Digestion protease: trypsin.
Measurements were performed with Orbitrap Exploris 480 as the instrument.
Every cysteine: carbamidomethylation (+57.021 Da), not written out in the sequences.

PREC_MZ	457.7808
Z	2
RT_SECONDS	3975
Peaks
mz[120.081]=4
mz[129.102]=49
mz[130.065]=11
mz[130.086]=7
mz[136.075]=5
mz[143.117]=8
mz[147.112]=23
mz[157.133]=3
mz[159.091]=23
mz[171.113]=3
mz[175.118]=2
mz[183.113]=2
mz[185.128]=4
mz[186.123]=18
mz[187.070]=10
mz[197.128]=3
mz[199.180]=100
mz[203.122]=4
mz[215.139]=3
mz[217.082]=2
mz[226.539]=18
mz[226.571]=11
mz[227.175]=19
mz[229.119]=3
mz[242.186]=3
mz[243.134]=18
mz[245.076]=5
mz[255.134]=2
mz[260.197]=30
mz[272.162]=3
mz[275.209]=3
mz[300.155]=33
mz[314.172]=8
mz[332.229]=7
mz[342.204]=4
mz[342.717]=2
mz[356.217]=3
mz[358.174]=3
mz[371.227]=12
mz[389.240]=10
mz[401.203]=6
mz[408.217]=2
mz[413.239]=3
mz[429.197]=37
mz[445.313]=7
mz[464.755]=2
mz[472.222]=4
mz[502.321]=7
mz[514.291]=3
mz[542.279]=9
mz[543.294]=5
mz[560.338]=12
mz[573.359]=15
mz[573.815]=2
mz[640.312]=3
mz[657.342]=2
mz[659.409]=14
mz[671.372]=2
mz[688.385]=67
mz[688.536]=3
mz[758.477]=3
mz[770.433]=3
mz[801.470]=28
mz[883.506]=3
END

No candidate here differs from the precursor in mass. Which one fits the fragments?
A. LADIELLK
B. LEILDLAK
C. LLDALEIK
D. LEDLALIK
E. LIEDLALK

LLDALEIK, labeled C.

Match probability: 99%
Matched peaks: [(129.102, "y1-H2O"), (130.086, "y1-NH3"), (147.112, "y1"), (157.133, "int. AL-CO"), (185.128, "int. AL"), (187.070, "int. DA"), (199.180, "a2"), (215.139, "int. LE-CO"), (227.175, "b2"), (229.119, "int. LD"), (242.186, "y2-H2O"), (243.134, "int. LE"), (260.197, "y2"), (300.155, "int. LDA"), (314.172, "int. ALE"), (342.204, "b3"), (356.217, "int. LEI"), (371.227, "y3-H2O"), (389.240, "y3"), (413.239, "b4"), (429.197, "int. DALE"), (502.321, "y4"), (573.359, "y5"), (688.385, "y6"), (801.470, "y7")]